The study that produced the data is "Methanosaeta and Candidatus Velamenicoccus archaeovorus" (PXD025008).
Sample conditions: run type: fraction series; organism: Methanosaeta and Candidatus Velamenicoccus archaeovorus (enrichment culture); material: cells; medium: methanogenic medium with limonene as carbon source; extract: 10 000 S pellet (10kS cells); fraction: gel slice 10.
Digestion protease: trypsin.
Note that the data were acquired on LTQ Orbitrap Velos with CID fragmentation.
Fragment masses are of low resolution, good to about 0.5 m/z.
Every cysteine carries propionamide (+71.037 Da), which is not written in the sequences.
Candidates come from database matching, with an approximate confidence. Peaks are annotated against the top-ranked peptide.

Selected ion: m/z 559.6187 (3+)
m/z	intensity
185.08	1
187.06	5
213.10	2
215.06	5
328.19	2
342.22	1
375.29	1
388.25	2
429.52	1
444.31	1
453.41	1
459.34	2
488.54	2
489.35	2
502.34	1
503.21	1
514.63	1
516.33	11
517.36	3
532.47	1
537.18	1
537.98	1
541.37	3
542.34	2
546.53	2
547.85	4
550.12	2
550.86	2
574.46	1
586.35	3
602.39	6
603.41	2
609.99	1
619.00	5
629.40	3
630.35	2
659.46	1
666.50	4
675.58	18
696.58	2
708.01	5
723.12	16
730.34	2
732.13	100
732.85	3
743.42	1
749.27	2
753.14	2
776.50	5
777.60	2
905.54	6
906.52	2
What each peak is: 586.35 -> y4 | 675.58 -> y10++ | 732.13 -> y11++ +L | 215.06 -> b2 +DV | 328.19 -> b3 +L | 666.50 -> y10-H2O++ | 723.12 -> y11-H2O++ | 187.06 -> a2 | 541.37 -> a5
Interpretation: DVLLKEETYYFEK (fairly confident, 90%)
Mods: none | Monoisotopic mass: 1675.8345 Da | Precursor mass error: -0.1 ppm | Observed mass: 1675.834 Da